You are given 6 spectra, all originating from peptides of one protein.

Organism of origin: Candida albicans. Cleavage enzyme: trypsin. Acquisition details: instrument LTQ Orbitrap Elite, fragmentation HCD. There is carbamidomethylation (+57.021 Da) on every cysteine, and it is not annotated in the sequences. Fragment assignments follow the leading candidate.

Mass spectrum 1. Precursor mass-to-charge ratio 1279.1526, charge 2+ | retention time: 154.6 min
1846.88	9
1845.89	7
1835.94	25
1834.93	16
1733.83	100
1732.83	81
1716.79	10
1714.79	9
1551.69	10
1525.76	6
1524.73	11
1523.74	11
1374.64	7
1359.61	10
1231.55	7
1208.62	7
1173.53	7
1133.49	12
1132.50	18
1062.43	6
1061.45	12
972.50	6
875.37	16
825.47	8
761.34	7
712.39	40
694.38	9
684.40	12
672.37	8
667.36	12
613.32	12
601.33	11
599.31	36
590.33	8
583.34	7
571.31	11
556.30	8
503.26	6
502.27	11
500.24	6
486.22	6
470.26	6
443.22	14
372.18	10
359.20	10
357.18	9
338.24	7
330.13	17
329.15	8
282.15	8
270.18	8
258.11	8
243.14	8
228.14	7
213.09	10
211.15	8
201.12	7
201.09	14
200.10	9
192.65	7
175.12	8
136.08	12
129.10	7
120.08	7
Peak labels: 129.10 (y1-H2O); 136.08 (imm. Y); 228.14 (int(GVA)); 270.18 (b3); 330.13 (int(AEE)); 357.18 (int(GVAE)); 359.20 (y3); 372.18 (int(EEL)); 443.22 (int(AEEL)); 470.26 (b5); 486.22 (y5-NH3); 502.27 (int(PLYQ)); 571.31 (a6); 599.31 (b6); 601.33 (int(PLYQV)); 672.37 (int(PLYQVA)); 684.40 (a7); 694.38 (b7-H2O); 712.39 (b7); 761.34 (y7); 825.47 (b8); 875.37 (y8); 1061.45 (y9); 1132.50 (y10); 1231.55 (y11); 1359.61 (y12); 1714.79 (y15-H2O); 1732.83 (y15); 1733.83 (y15 isotope); 1845.89 (y16)
Top hit: IGVAEELIPLYQVAWNEEGSPDK (prob. 99%)

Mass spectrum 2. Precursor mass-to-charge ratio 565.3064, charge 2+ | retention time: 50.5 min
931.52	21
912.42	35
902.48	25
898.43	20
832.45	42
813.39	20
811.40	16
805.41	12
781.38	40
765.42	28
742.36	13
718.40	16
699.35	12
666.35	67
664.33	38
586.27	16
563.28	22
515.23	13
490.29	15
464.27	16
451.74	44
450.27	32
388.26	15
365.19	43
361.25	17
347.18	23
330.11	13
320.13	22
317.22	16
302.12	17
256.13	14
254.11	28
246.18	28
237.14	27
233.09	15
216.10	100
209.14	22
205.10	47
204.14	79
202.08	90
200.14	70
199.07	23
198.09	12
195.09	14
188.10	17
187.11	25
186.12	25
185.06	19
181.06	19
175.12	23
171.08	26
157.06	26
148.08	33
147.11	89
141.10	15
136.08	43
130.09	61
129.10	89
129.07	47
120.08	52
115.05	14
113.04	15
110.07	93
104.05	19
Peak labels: 110.07 (imm. H); 129.10 (y1-H2O); 130.09 (y1-NH3); 136.08 (imm. Y); 147.11 (y1); 186.12 (y2-H2O); 187.11 (y2-NH3); 200.14 (a2); 204.14 (y2); 317.22 (y3); 347.18 (b3-H2O); 365.19 (b3); 388.26 (y4); 451.74 (y8++); 464.27 (b4); 515.23 (int(HVYD)); 666.35 (y6); 742.36 (b6); 765.42 (y7); 813.39 (b7); 902.48 (y8)
Top hit: NIHVYDAIGK (prob. 99%)

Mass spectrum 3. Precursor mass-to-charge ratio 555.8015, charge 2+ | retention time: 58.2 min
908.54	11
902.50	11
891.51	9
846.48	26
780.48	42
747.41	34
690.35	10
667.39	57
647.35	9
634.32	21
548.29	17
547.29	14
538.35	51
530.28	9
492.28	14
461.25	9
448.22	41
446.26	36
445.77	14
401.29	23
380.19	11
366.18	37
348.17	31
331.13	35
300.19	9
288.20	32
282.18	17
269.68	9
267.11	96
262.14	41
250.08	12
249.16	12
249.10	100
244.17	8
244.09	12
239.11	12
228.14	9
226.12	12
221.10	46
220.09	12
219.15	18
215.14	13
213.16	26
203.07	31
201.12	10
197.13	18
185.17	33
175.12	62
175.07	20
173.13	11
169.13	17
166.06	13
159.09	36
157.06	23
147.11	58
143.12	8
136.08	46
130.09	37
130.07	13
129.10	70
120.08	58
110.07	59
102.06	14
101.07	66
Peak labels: 101.07 (imm. Q); 102.06 (imm. E); 110.07 (imm. H); 175.07 (a2); 175.12 (y1); 203.07 (b2); 269.68 (y4++); 288.20 (y2); 331.13 (b3); 380.19 (int(LEH)); 401.29 (y3); 445.77 (y7-H2O++); 446.26 (y7-NH3++); 538.35 (y4); 547.29 (precursor-NH3++); 667.39 (y5); 780.48 (y6); 891.51 (y7-NH3); 908.54 (y7)
Top hit: SDQLEHILR (prob. 99%)
Probable second peptide in the scan: EHVLSVWDK, charge 2, m/z 556.79; its peaks: 147.11 (y1); 262.14 (y2); 267.11 (b2); 366.18 (b3); 448.22 (y3); 634.32 (y5); 747.41 (y6)

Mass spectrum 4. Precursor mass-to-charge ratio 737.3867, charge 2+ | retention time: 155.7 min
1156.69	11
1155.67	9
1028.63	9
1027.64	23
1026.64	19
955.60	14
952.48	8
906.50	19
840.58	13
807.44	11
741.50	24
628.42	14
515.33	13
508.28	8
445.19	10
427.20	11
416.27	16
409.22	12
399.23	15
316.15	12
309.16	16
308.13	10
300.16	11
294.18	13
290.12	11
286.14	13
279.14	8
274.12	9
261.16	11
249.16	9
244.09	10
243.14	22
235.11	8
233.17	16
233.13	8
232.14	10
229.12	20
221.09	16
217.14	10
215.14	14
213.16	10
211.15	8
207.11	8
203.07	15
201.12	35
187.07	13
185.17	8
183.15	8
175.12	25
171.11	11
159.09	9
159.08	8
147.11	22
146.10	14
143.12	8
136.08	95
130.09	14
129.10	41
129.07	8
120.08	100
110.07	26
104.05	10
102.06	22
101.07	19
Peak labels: 120.08 (imm. F); 129.10 (y1-H2O); 130.09 (y1-NH3); 136.08 (imm. Y); 147.11 (y1); 221.09 (b2); 286.14 (int(VDA)); 290.12 (b3-H2O); 294.18 (y2); 300.16 (int(DAL)); 308.13 (b3); 409.22 (y3); 508.28 (y4); 807.44 (y7); 906.50 (y8)
Top hit: YGSFIVDALVDFK (prob. 99%)
Probable second peptide in the scan: SDLEADVLLVAIGR, charge 2, m/z 735.92; its peaks: 175.12 (y1); 203.07 (b2); 232.14 (y2); 316.15 (b3); 416.27 (y4); 445.19 (b4); 515.33 (y5); 628.42 (y6); 741.50 (y7); 840.58 (y8); 955.60 (y9); 1026.64 (y10)

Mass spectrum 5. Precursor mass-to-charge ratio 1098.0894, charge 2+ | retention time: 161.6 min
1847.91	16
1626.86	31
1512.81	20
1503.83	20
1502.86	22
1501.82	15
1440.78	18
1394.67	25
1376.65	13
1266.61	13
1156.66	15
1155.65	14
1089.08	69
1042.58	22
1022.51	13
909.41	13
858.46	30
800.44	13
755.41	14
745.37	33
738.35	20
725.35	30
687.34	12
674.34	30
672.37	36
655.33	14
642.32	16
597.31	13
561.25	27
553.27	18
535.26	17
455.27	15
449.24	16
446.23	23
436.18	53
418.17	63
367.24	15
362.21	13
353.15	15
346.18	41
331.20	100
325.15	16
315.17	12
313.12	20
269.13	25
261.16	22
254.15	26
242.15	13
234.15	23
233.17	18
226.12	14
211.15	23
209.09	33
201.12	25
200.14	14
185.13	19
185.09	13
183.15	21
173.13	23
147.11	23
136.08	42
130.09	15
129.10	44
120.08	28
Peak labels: 129.10 (y1-H2O); 130.09 (y1-NH3); 147.11 (y1); 209.09 (b2-NH3); 226.12 (b2); 234.15 (y2); 315.17 (int(TVN)); 331.20 (y3); 353.15 (b4-NH3); 446.23 (y4); 553.27 (b6-NH3); 561.25 (y5); 674.34 (y6); 738.35 (b8-NH3); 745.37 (y7); 858.46 (y8); 909.41 (b10-H2O); 1042.58 (y10); 1089.08 (precursor-H2O++); 1155.65 (y11); 1156.66 (y11 isotope); 1440.78 (y14); 1503.83 (b16-H2O)
Top hit: QPGSTVNAGDILAILALDDPSK (prob. 99%)

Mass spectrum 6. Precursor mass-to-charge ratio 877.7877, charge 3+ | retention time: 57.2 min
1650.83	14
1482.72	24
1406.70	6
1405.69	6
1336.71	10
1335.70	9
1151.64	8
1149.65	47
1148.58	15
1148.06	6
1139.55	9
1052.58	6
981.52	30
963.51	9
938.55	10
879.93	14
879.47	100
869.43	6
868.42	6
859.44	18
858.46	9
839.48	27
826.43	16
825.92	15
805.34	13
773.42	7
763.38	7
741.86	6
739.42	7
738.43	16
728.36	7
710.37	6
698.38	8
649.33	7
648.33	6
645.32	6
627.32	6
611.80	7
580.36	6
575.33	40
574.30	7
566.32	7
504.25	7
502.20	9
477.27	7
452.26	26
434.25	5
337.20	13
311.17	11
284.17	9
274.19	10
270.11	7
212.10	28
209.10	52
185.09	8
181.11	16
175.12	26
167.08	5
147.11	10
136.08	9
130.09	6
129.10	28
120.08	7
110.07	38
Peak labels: 110.07 (imm. H); 120.08 (imm. F); 129.10 (y1-H2O); 130.09 (y1-NH3); 147.11 (y1); 167.08 (int(PS-H2O)); 181.11 (a2); 185.09 (int(PS)); 209.10 (b2); 212.10 (int(PN)); 284.17 (y2); 311.17 (int(PNV)); 337.20 (b3); 434.25 (b4); 452.26 (y4); 502.20 (int(PSMGE)); 566.32 (y11-H2O++); 574.30 (b11-H2O++); 575.33 (y11++); 580.36 (y5); 645.32 (int(PFEGTL)); 710.37 (b6); 738.43 (y7); 741.86 (b14++); 825.92 (y16++); 826.43 (y16++ isotope); 839.48 (y8); 938.55 (y9); 963.51 (b9-H2O); 981.52 (b9); 1052.58 (y10); 1139.55 (y22-NH3++); 1148.06 (y22++); 1148.58 (b11-NH3); 1149.65 (y11); 1335.70 (y13); 1482.72 (b14); 1650.83 (y16)
Top hit: HAKPFEGTLPSMGEPNVTGTKPAHK (prob. 99%)

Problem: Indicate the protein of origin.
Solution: Acetyl-CoA carboxylase (ACC1, A0A1D8PRR7).